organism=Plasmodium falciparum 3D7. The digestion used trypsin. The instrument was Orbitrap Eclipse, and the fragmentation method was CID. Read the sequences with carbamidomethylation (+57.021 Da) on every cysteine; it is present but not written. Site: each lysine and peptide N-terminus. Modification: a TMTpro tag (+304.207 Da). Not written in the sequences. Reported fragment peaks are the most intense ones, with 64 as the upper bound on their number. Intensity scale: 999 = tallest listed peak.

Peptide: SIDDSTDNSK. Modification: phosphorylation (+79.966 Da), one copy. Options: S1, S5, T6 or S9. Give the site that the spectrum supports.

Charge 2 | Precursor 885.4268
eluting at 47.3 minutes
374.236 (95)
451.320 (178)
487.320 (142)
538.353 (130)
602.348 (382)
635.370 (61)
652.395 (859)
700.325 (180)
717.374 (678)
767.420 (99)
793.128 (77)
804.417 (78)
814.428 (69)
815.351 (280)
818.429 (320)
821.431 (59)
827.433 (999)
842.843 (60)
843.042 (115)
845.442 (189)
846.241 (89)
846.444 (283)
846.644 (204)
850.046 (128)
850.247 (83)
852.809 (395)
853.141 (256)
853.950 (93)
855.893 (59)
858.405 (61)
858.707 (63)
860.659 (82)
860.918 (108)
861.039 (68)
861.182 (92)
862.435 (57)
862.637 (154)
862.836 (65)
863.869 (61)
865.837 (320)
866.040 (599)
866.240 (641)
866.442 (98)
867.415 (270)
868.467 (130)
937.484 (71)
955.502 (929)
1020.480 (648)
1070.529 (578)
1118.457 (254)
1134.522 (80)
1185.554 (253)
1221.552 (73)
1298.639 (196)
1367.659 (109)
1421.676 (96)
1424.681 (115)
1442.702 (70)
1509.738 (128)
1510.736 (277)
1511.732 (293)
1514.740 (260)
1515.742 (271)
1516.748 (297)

The peptide is S[Phospho]IDDSTDNSK; the site is S1. Putting the modification on S1 matches b4+ at 815.351, y6+ at 955.502 and y7+ at 1070.529; putting it on S5 does not. The fragment evidence, b4+ at 815.351, y6+ at 955.502 and y7+ at 1070.529, agrees with S1 but not with T6. Supporting ion data: y3+ at 652.395, y6+ at 955.502 and y7+ at 1070.529. Fit: S1, not S9.

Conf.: 0.99
Annotation:
ion	m/z
y6+	955.502
y3+	652.395
b4-H3PO4+	717.374
b7-H3PO4+	1020.480
y7+	1070.529
b3-H3PO4+	602.348
b4+	815.351
b7+	1118.457
y8+	1185.554
y9+	1298.639
b3+	700.325
y1+	451.320
b2-H3PO4+	487.320
y2+	538.353
y5+	868.467
y4+	767.420
b8-H3PO4+	1134.522
b9-H3PO4+	1221.552
y6-H2O+	937.484
y3-NH3+	635.370